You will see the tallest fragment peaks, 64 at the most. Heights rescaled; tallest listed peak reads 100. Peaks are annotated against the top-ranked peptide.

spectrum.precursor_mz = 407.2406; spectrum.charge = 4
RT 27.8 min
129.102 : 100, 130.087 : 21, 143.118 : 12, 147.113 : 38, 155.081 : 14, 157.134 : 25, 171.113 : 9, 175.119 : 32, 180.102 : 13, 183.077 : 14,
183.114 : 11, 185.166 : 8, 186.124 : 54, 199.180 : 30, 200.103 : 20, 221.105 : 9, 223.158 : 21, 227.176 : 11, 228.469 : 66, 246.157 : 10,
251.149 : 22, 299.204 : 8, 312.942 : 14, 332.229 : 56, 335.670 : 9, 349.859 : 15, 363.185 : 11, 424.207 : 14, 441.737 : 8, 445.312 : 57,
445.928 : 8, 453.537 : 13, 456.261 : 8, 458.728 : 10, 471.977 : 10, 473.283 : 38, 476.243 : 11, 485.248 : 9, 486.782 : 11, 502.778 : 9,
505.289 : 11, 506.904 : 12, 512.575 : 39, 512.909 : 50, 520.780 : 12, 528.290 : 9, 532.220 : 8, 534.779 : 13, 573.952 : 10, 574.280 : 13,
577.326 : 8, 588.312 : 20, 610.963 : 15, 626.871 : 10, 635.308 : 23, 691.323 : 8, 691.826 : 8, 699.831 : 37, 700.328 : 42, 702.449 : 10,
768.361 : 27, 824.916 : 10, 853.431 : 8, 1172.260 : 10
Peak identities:
y1 +K 147.113
y3 +GK 332.229
y4 +I 445.312
y4++ 223.158
y7 +GSI 702.449
y12++ 626.871
b2 +LL 227.176
b10++ 534.779
y1-H2O 129.102
y1-NH3 130.087
a2 199.180
Matches: {"LLM[Oxidation]HGKEVGSIIGKK": "99%"}
Molecular formula: C72H128N20O20S; Theoretical neutral mass: 1624.9334 Da; Error: -0.1 ppm; Matched intensity: 29%; Cleavages seen: 7 of 14; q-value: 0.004; Precursor neutral mass: 1624.933 Da; Residues whose order the peaks leave open: H4-V8, G9-S10, G13-K14

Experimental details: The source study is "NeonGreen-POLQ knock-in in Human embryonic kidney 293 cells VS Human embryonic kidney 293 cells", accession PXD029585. The sample analysed here came from Homo sapiens. Recorded for this sample: strain: HEK-293T; material: nuclear extract; extract: mNeonGreen-Trap immunoprecipitation. Cleavage enzyme: trypsin. The measurements used Orbitrap Exploris 480 as the mass spectrometer and HCD for fragmentation.